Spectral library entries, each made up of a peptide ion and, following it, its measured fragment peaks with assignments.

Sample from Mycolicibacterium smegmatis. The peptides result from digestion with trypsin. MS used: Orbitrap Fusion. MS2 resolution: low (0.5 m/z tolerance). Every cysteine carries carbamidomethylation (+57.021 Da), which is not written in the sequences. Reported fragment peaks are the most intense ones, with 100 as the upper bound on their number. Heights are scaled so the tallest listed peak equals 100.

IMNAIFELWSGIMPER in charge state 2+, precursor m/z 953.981
<pre>
129.14,20
130.08,17
158.16,32
159.16,31
169.16,43
171.03,16
175.08,78 [y1]
183.19,13
185.17,32
186.14,29
187.09,26
199.25,27
201.03,23
211.14,13
212.26,14
213.15,15
215.18,21
217.13,58 [a2]
227.12,18 [b2-H2O]
228.23,15
229.09,14
237.20,26
240.11,24
242.08,17
243.16,23
244.15,14
245.13,33 [b2]
246.04,33
298.18,22
299.16,60
317.19,43
318.36,25
342.12,25 [b3-NH3]
344.15,27
359.15,68 [b3]
384.24,38
385.18,54
401.20,71 [y3]
402.27,56
412.34,58
430.25,91 [b4]
431.15,31 [b4 iso1]
447.08,37
470.12,21
498.13,39
515.11,39
532.29,76 [y4]
538.00,24
541.17,22
557.23,24
570.15,21
575.21,26
611.39,20
615.33,21
621.43,22
639.01,25
661.42,22
684.16,24
689.22,25
690.24,21
702.42,36 [y6]
731.11,20
732.22,17
750.41,16
774.37,18
789.38,71 [y7]
790.38,27 [y7 iso1]
801.27,16
802.29,27 [b7-NH3]
808.51,17
819.38,16 [b7]
844.44,20
863.22,15
890.82,29
901.61,20
910.46,17
941.45,19
975.46,61 [y8]
976.43,34 [y8 iso1]
977.36,17
993.68,14
998.47,14
1001.34,15
1011.64,13
1019.52,14
1088.60,56 [y9]
1089.53,43 [y9 iso1]
1090.64,14
1149.78,22
1150.73,18
1162.82,31
1217.59,23 [y10]
1218.50,28
1262.51,13 [b11]
1263.73,13
1361.77,18
1364.63,92 [y11]
1365.62,100
1366.64,17
1478.64,17
</pre>
Match probability: 99%

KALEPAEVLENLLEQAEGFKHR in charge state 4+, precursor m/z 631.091
<pre>
120.23,10 [F immonium]
129.11,44
130.15,11
136.11,9
141.13,13
147.08,11
155.08,18
157.19,9
158.10,13 [y1-NH3]
169.15,36
175.17,78 [y1]
176.05,8
181.18,9
183.14,22 [b2-NH3]
185.16,25
186.11,9
187.09,11
197.20,13
199.15,23
200.19,52 [b2]
201.09,44
213.22,17
215.16,35
216.14,11
217.18,14
226.14,22
227.16,21
228.22,37
231.08,11
240.11,15
242.14,8
243.10,32
244.08,43
245.11,13
258.09,22
294.12,19
298.17,44
311.10,26
312.19,59 [y2]
313.19,20
339.13,23
341.14,22
357.15,40
369.20,19
397.26,33
409.51,16
424.23,24 [b4-H2O]
425.31,35 [b4-NH3]
440.30,35 [y3]
442.33,70 [b4]
470.39,17
478.48,38
487.27,14
533.63,23
540.22,15
541.36,15
542.46,34
551.50,39 [y9^2]
581.47,17
608.02,48 [y10^2]
608.77,18
610.31,38 [b6]
611.26,14 [b6 iso1]
644.41,53 [y5]
645.40,31
648.30,17
664.63,24 [y11^2]
669.62,11
711.40,12 [a7 or b13^2]
721.56,33 [y12^2]
722.40,14
739.40,100 [b7]
740.45,51 [b7 iso1]
741.37,17
773.43,38 [y6]
774.47,22 [y6 iso1]
816.52,23
821.53,31
838.49,67 [b8]
839.55,46
844.46,70 [y7]
845.45,33 [y7 iso1]
931.52,8
951.63,13 [b9]
955.51,12 [y8-NH3]
956.52,8
963.61,18
972.58,43 [y8]
973.50,31 [y8 iso1]
974.48,10
1017.58,10
1066.52,12
1080.64,12 [b10]
1083.63,12
1084.61,13
1101.56,53 [y9]
1102.53,46 [y9 iso1]
1103.56,8
1214.71,19 [y10]
1215.73,14 [y10 iso1]
</pre>
Match probability: 99%